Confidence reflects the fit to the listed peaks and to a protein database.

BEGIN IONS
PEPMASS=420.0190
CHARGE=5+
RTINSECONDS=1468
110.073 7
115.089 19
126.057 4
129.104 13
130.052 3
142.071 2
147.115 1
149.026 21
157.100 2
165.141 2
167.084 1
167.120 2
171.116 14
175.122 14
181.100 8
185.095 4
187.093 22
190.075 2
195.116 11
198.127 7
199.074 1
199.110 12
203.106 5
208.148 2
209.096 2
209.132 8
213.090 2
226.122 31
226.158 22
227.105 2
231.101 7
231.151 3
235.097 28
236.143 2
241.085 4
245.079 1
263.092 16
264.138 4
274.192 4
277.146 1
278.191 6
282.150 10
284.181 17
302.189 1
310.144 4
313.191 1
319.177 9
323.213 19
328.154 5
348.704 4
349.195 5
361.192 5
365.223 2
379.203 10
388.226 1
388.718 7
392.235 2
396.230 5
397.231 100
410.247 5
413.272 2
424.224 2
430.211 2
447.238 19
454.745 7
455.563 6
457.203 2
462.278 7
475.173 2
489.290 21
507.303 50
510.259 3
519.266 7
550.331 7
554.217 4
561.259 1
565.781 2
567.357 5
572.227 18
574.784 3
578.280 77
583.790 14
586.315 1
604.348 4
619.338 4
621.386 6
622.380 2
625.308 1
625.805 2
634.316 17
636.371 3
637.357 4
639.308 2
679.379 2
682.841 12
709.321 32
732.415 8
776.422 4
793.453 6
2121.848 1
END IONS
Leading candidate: KPPPSPQPTEEDPEHRVR [0.99]
Modified residues: none
Calculated monoisotopic mass: 2095.0447 Da
Explained intensity: 49%
Cleavages seen: 14 of 17
Source protein: Protein OS-9 (OS9, Q13438)
Taxon: Homo sapiens
Residues whose order the peaks leave open: K1-P2, P4-S5, H15-R16
Assignments: 110.073 is immonium H; 175.122 is y1+; 208.148 is b2-H2O+; 209.132 is b2-NH3+; 226.158 is b2+; 264.138 is internal PPS-H2O; 274.192 is y2+; 282.150 is internal PPS; 284.181 is y4++; 310.144 is internal PTE-H2O; 323.213 is b3+; 328.154 is internal PTE; 348.704 is y5++; 379.203 is internal PPPS; 388.226 is y6-H2O++; 388.718 is y6-NH3++; 397.231 is y6++; 413.272 is y3-NH3+; 424.224 is internal PQPT; 454.745 is y7++; 455.563 is y11+++; 457.203 is internal PTEE; 475.173 is internal TEED; 489.290 is b5-H2O+; 507.303 is b5+; 510.259 is y8-H2O++; 519.266 is y8++; 550.331 is y4-NH3+; 567.357 is y4+; 572.227 is internal PTEED; 574.784 is y9-H2O++; 583.790 is y9++; 604.348 is b6+; 619.338 is internal PEHRV; 625.308 is y10-H2O++; 625.805 is y10-NH3++; 634.316 is y10++; 679.379 is y5-NH3+; 682.841 is y11++; 732.415 is b7+; 776.422 is y6-NH3+; 793.453 is y6+

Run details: The sample analysed here came from Homo sapiens. Protease used: trypsin. These are HCD spectra.